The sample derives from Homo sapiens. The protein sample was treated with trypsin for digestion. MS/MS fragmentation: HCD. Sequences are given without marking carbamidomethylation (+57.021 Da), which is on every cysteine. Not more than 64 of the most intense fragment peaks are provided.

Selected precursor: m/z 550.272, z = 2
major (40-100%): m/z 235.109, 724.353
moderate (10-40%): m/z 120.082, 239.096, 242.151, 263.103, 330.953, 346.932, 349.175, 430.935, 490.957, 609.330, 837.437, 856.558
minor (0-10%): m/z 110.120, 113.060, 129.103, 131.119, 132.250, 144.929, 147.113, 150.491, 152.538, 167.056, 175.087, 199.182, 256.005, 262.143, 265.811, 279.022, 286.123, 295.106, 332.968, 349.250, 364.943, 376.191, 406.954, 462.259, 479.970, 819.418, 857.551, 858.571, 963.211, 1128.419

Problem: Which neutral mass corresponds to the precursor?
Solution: Applying (m/z − 1.00728) × 2 yields 1098.529 Da.

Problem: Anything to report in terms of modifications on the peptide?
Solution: Yes. To report: deamidation on N4.

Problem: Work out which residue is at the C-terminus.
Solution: K, lysine.

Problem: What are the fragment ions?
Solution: imm(F) (120.082) | y1-H2O (129.103) | y1 (147.113) | a2 (235.109) | y2 (262.143) | b2 (263.103) | y3 (349.175) | b3 (376.191) | y4 (462.259) | y5 (609.330) | y6 (724.353) | y7-H2O (819.418) | y7 (837.437)

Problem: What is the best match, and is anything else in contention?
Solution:
1. DFIN(+0.98)FISDK, 0.99

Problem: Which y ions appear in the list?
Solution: y1, y2, y3, y4, y5, y6 and y7.

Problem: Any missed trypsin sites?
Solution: No.